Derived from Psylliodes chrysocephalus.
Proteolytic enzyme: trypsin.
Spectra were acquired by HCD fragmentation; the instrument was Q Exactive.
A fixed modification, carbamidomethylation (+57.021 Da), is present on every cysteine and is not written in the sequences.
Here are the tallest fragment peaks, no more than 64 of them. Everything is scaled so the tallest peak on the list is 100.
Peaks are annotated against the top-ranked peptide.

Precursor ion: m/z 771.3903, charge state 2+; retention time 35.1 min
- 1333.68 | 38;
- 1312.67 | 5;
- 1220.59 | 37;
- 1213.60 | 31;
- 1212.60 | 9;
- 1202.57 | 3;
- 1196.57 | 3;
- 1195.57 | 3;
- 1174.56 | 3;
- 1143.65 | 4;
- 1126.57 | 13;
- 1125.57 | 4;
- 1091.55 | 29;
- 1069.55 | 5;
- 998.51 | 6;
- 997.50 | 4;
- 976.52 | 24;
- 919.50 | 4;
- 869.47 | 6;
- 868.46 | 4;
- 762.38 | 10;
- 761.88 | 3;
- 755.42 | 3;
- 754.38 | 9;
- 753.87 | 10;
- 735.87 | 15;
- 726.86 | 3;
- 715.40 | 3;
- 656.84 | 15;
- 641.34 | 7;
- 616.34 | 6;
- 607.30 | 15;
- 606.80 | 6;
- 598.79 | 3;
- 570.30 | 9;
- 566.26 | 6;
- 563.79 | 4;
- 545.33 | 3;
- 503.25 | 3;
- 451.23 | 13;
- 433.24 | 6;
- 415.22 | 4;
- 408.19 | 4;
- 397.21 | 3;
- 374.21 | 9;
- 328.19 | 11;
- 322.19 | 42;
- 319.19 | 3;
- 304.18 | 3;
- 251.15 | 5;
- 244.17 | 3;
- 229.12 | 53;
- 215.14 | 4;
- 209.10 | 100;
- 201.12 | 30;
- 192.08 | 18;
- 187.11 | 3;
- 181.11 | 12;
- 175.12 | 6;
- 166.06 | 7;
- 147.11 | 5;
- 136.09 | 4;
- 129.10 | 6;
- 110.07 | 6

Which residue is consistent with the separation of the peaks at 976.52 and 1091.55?
That is a gap of 115.03, so it matches asparagine (N) with deamidation (residue mass 115.03).

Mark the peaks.
b2+ (209.10), b3+ (322.19), y13+ (1333.68), y12+ (1220.59), y11+ (1091.55), y10+ (976.52), y14++ (735.87), b4+ (451.23), a2+ (181.11), precursor-H2O++ (762.38), y4+ (374.21), b5+ (566.26), y6+ (616.34), y1+ (175.12), imm. H (110.07), internal-HL (251.15), y9+ (919.50), y12-H2O+ (1202.57), b3-H2O+ (304.18), y14-H2O++ (726.86), y7+ (715.40), y5+ (503.25)

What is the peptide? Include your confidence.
{"AHLEN(+0.98)GGFVLEAGAR": "secure, 99%"}